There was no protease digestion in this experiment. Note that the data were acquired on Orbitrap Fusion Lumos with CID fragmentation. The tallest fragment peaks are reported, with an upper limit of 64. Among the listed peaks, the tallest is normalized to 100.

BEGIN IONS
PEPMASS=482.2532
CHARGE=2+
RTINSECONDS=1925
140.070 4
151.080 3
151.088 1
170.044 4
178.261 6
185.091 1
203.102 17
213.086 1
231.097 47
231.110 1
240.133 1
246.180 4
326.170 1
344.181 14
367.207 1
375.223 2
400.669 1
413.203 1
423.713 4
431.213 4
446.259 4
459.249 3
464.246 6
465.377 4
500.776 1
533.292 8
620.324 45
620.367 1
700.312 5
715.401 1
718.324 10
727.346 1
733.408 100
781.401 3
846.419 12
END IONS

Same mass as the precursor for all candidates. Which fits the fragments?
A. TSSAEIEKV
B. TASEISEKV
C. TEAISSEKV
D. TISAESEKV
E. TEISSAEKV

TEISSAEKV, listed as E.

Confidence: 0.99
Fragment matches: {"a2": 203.102, "b2-H2O": 213.086, "b2": 231.097, "y2": 246.180, "b3-H2O": 326.170, "b3": 344.181, "y7(2+)": 367.207, "y3": 375.223, "b4-H2O": 413.203, "b8(2+)": 423.713, "b4": 431.213, "y4": 446.259, "y5": 533.292, "y6": 620.324, "b7-H2O": 700.312, "y7-H2O": 715.401, "b7": 718.324, "y7": 733.408, "b8": 846.419}